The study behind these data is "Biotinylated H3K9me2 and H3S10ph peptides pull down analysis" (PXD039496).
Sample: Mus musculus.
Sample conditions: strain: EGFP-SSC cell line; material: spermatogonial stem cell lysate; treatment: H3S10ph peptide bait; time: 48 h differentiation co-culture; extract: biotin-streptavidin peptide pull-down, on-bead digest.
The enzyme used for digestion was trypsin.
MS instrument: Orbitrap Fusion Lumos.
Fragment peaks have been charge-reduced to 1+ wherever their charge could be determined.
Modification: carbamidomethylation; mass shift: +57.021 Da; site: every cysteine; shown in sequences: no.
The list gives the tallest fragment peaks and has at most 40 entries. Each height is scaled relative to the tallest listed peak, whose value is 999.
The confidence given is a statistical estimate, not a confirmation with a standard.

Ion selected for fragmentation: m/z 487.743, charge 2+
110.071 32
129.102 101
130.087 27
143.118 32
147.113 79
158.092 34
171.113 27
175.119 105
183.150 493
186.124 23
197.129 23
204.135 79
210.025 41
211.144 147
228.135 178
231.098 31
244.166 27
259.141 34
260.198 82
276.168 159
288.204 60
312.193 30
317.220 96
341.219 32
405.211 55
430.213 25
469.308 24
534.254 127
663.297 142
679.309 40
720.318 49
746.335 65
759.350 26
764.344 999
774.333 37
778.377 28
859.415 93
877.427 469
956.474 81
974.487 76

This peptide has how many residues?
Peptide length = 8 residues.

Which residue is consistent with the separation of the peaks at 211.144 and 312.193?
Observed difference: 101.049. Matching residue: threonine (T). Residue mass: 101.048.

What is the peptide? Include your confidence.
PLTEEETR
ID confidence: 99%

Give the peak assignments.
764.344 -> y6; 183.150 -> a2; 877.427 -> y7; 276.168 -> y2; 211.144 -> b2; 663.297 -> y5; 534.254 -> y4; 175.119 -> y1; 859.415 -> y7-18; 974.487 -> precursor; 746.335 -> y6-18; 405.211 -> y3; 158.092 -> y1-17; 259.141 -> y2-17; 231.098 -> internal-TE; 312.193 -> b3; 430.213 -> y7-18^2+